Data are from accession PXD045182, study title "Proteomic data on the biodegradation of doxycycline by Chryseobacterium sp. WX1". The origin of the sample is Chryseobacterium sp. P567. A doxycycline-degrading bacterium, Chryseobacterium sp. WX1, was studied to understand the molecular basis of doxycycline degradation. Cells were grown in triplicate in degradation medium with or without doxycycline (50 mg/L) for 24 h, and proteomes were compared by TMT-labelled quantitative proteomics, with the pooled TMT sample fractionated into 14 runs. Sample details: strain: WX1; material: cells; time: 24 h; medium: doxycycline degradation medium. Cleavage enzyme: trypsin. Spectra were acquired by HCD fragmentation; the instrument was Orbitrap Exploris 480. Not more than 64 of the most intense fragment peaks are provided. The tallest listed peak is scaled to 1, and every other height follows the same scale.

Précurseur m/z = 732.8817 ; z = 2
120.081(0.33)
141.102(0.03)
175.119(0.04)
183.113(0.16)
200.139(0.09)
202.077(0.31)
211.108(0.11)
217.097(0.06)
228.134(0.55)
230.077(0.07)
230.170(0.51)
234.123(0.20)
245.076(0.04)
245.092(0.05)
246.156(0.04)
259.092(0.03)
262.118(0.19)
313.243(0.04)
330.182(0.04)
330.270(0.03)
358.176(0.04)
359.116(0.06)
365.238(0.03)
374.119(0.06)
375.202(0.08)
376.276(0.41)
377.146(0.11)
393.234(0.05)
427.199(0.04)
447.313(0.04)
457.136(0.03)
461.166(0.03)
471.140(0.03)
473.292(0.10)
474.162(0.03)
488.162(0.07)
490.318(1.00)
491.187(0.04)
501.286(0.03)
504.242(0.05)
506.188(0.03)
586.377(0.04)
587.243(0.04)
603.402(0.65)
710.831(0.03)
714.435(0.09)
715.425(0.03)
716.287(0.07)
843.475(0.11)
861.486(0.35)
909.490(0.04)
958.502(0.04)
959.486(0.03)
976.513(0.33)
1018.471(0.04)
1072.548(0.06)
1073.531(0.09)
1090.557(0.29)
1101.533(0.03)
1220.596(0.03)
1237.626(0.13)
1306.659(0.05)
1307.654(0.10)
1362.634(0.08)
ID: INFNDEEINK(tmt)
Confidence in the match: 99%
Also possible: none
PTMs: a TMT 6/10/11-plex tag on K10; Theoretical neutral mass: 1463.7459 Da; Intensity explained: 80%; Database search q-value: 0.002; Neutral mass: 1463.749 Da
Peak annotations:
120.081(0.33) Imm-F
141.102(0.03) ?
175.119(0.04) ?
183.113(0.16) ?
200.139(0.09) a2
202.077(0.31) ?
211.108(0.11) b2-17
217.097(0.06) ?
228.134(0.55) b2
230.077(0.07) int. ND
230.170(0.51) cleaved tag
234.123(0.20) int. NF-28
245.076(0.04) int. DE
245.092(0.05) ?
246.156(0.04) ?
259.092(0.03) int. EE
262.118(0.19) int. NF
313.243(0.04) ?
330.182(0.04) ?
330.270(0.03) ?
358.176(0.04) b3-17
359.116(0.06) ?
365.238(0.03) ?
374.119(0.06) int. DEE
375.202(0.08) b3
376.276(0.41) y1
377.146(0.11) int. FND
393.234(0.05) ?
427.199(0.04) ?
447.313(0.04) ?
457.136(0.03) ?
461.166(0.03) ?
471.140(0.03) ?
473.292(0.10) y2-17
474.162(0.03) ?
488.162(0.07) int. NDEE
490.318(1.00) y2
491.187(0.04) int. NFND
501.286(0.03) ?
504.242(0.05) ?
506.188(0.03) int. FNDE
586.377(0.04) y3-17
587.243(0.04) b5-17
603.402(0.65) y3
710.831(0.03) ?
714.435(0.09) y4-18
715.425(0.03) y4-17
716.287(0.07) b6-17
843.475(0.11) y5-18
861.486(0.35) y5
909.490(0.04) ?
958.502(0.04) y6-18
959.486(0.03) y6-17
976.513(0.33) y6
1018.471(0.04) ?
1072.548(0.06) y7-18
1073.531(0.09) y7-17
1090.557(0.29) y7
1101.533(0.03) ?
1220.596(0.03) y8-17
1237.626(0.13) y8
1306.659(0.05) ?
1307.654(0.10) ?
1362.634(0.08) ?